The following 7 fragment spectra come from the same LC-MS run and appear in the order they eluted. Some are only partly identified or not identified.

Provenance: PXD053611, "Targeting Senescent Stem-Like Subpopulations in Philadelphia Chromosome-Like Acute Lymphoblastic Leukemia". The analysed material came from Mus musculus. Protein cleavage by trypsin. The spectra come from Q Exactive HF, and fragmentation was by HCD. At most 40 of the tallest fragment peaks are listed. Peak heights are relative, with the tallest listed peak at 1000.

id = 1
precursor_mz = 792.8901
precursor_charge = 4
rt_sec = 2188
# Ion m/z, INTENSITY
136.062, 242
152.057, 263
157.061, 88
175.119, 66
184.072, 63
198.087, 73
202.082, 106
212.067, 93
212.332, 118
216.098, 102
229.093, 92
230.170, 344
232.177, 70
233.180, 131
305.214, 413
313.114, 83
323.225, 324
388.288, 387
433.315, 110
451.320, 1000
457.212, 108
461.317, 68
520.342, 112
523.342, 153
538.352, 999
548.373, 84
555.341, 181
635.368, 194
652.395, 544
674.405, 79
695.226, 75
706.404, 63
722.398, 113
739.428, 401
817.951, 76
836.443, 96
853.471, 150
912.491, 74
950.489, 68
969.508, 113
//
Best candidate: [TMTpro]-RK[TMTpro]M[Oxidation]S[Phospho]GGSTMSSGGGNTNNSNSK[TMTpro] isolated at M+1
Confidence: 60%
Other contenders: [TMTpro]-RK[TMTpro]M[Oxidation]S[Phospho]GGSTMSSGGGN[Deamidated]TNNSNSK[TMTpro], 10%; [TMTpro]-RK[TMTpro]M[Oxidation]SGGS[Phospho]TMSSGGGNTNNSNSK[TMTpro] isolated at M+1, 5%; [TMTpro]-RK[TMTpro]M[Oxidation]S[Phospho]GGSTMSSGGGNTN[Deamidated]NSNSK[TMTpro], 5%
Measured neutral mass: 3167.531 Da (M+1 peak)
Fragment matches, taking the likeliest candidate: 184.072: internal-NS-H2O, 198.087: internal-NT-H2O, 202.082: internal-NS, 216.098: internal-NT, 229.093: internal-NN, 305.214: cleaved tag, 451.320: y1, 461.317: b1, 520.342: y2-H2O, 538.352: y2, 555.341: b4-H3PO4++, 635.368: y3-NH3, 652.395: y3, 706.404: b8-H3PO4++, 722.398: y4-NH3, 739.428: y4, 836.443: y5-NH3, 853.471: y5, 950.489: y6-NH3

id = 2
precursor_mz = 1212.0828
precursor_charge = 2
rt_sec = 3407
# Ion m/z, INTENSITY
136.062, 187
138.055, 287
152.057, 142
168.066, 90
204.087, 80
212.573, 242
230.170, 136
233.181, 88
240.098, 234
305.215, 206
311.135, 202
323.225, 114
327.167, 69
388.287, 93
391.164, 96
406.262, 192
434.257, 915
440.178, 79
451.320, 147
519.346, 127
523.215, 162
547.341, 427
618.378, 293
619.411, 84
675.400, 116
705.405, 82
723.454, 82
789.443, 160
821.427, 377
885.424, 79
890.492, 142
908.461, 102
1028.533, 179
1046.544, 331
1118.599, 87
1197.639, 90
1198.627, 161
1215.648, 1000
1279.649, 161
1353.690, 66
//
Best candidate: [TMTpro]-ELAGNTSS[Phospho]PPLSPGRPSPM[Oxidation]Q
Confidence: 65%
Other contenders: [TMTpro]-ELAGNTS[Phospho]SPPLSPGRPSPM[Oxidation]Q, 20%
Measured neutral mass: 2422.151 Da
Fragment matches, taking the likeliest candidate: 305.215: cleaved tag, 327.167: y3-CH4SO, 391.164: y3, 406.262: a1, 434.257: b1, 519.346: a2, 547.341: b2, 618.378: b3, 675.400: b4, 789.443: b5, 821.427: y8-CH4SO, 885.424: y8, 890.492: b6, 908.461: y9-CH4SO, 1046.544: b8-H3PO4, 1118.599: y11-CH4SO, 1215.648: y12-CH4SO, 1279.649: y12

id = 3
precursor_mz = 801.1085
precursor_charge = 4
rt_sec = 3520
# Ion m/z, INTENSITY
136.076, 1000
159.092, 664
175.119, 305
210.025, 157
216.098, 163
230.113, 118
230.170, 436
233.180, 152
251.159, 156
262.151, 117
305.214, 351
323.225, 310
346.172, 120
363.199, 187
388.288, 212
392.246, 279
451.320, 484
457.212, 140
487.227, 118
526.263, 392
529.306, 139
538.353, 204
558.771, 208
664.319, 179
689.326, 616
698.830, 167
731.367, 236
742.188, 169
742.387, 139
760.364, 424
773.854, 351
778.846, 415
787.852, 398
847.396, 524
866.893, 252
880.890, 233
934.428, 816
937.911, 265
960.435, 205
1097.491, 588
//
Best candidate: [TMTpro]-SHSDNDRPNC[Carbamidomethyl]SWNTQYSSAYYTSR isolated at M+1
Confidence: 99%
Other contenders: none
Modifications: a TMTpro tag on the N-terminus and carbamidomethylation on C10 | Species: Mus musculus | Measured neutral mass: 3200.405 Da (M+1 peak)
Fragment matches: 136.076: imm(Y), 159.092: imm(W), 175.119: y1, 216.098: internal-NT, 230.113: internal-TQ, 262.151: y2, 305.214: cleaved tag, 346.172: y3-NH3, 363.199: y3, 392.246: b1, 526.263: y4, 529.306: b2, 558.771: b7++, 664.319: b9++, 689.326: y5, 731.367: b4, 760.364: y6, 778.846: b11-H2O++, 787.852: b11++, 847.396: y7, 880.890: b12++, 934.428: y8, 937.911: b13++, 960.435: b6, 1097.491: y9

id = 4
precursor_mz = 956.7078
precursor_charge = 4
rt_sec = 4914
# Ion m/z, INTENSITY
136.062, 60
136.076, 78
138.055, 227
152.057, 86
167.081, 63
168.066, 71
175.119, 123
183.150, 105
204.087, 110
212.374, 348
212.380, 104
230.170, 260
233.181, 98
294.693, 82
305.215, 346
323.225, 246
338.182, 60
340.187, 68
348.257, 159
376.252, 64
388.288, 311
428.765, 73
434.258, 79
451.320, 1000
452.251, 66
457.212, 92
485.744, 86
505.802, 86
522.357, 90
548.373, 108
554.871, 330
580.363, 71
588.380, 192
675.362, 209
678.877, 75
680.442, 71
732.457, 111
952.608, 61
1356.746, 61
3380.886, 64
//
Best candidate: [TMTpro]-TEAS[Phospho]PESMLSPSHGSN[Deamidated]LIEDPLEAETQHK[TMTpro]
Confidence: 45%
Other contenders: [TMTpro]-TEAS[Phospho]PESMLSPSHGSNLIEDPLEAETQHK[TMTpro] isolated at M+1, 10%
Measured neutral mass: 3822.802 Da
Fragment matches, taking the likeliest candidate: 294.693: y2++, 305.215: cleaved tag, 340.187: internal-PLE, 451.320: y1, 588.380: y2, 675.362: b4-H3PO4, 678.877: y9++, 1356.746: y9

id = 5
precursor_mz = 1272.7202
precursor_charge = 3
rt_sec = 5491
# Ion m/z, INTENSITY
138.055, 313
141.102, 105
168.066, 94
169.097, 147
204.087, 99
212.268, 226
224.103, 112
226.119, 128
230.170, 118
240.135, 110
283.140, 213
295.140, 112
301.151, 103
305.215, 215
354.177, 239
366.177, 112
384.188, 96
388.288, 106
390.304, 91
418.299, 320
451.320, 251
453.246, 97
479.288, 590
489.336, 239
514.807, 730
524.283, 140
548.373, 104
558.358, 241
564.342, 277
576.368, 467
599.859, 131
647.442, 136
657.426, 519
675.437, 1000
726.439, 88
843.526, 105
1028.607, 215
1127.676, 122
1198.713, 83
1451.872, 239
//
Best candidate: [TMTpro]-LASVPAGGAVAVSAAPGSAAPAAGSAPAAAEEK[TMTpro]K[TMTpro] isolated at M+1
Confidence: 90%
Other contenders: none
Modifications: a TMTpro tag on the N-terminus, a TMTpro tag on K33 and a TMTpro tag on K34 | Measured neutral mass: 3815.139 Da (M+1 peak)
Fragment matches: 141.102: internal-PA-CO, 169.097: internal-PA, 226.119: internal-PAG, 240.135: internal-AAP, 283.140: internal-PAGG, 305.215: cleaved tag, 354.177: internal-PAGGA, 384.188: internal-PGSAA, 390.304: a1, 418.299: b1, 451.320: y1, 453.246: internal-PAGGAV, 489.336: b2, 548.373: a3, 558.358: b3-H2O, 576.368: b3, 647.442: a4, 657.426: b4-H2O, 675.437: b4, 726.439: y8++, 843.526: b6, 1028.607: b9, 1127.676: b10, 1198.713: b11, 1451.872: y8

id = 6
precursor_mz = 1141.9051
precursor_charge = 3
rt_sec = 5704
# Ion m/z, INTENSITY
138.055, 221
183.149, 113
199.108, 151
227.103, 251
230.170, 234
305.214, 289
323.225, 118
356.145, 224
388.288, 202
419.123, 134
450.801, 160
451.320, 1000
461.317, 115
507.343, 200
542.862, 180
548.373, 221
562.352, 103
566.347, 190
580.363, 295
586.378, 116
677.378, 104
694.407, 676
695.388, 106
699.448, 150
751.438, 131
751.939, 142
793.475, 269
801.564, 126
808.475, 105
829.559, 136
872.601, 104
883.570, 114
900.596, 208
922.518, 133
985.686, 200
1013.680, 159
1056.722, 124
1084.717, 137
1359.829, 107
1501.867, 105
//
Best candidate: [TMTpro]-RLAALALASSENSST[Phospho]PEEC[Carbamidomethyl]EEVNEK[TMTpro] isolated at M+1
Confidence: 45%
Other contenders: [TMTpro]-RLAALALASSENSS[Phospho]TPEEC[Carbamidomethyl]EEVNEK[TMTpro] isolated at M+1, 25%; [TMTpro]-RLAALALASSENS[Phospho]STPEEC[Carbamidomethyl]EEVNEK[TMTpro] isolated at M+1, 15%
Species: Mus musculus | Measured neutral mass: 3422.693 Da (M+1 peak)
Fragment matches, taking the likeliest candidate: 199.108: internal-PE-CO, 227.103: internal-PE, 305.214: cleaved tag, 323.225: b3++, 356.145: internal-PEE, 419.123: internal-EEC[Carbamidomethyl], 450.801: b6++, 451.320: y1, 461.317: b1, 507.343: b7++, 542.862: b8++, 562.352: y2-H2O, 580.363: y2, 586.378: b9++, 677.378: y3-NH3, 694.407: y3, 699.448: b4-NH3, 751.438: b12++, 751.939: b12++ isotope, 793.475: y4, 801.564: a5, 829.559: b5, 872.601: a6, 883.570: b6-NH3, 900.596: b6, 922.518: y5, 985.686: a7, 1013.680: b7, 1056.722: a8, 1084.717: b8, 1501.867: b12

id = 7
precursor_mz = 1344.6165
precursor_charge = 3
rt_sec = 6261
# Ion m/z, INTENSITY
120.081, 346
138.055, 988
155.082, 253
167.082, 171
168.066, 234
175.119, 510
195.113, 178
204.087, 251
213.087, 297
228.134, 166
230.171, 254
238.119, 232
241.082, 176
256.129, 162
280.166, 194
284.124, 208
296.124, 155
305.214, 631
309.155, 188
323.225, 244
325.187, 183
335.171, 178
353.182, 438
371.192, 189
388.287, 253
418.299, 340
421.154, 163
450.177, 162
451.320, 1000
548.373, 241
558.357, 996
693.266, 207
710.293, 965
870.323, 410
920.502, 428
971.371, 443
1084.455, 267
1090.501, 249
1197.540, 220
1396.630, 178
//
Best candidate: [TMTpro]-LGT[Phospho]PEANGQEENDLPPGTPDAFAQLLTC[Carbamidomethyl]PYC[Carbamidomethyl]DR isolated at M+1
Confidence: 75%
Other contenders: [TMTpro]-LGT[Phospho]PEAN[Deamidated]GQEENDLPPGTPDAFAQLLTC[Carbamidomethyl]PYC[Carbamidomethyl]DR, 10%
Species: Mus musculus | Measured neutral mass: 4030.828 Da (M+1 peak)
Fragment matches, taking the likeliest candidate: 120.081: imm(F), 175.119: y1, 238.119: internal-PGT-H2O, 256.129: internal-PGT, 284.124: internal-PDA, 305.214: cleaved tag, 353.182: internal-PPGT, 418.299: b1, 421.154: internal-C[Carbamidomethyl]PY, 450.177: y3, 558.357: b3-H3PO4, 693.266: y5-NH3, 710.293: y5, 870.323: y6, 971.371: y7, 1084.455: y8, 1197.540: y9, 1396.630: y11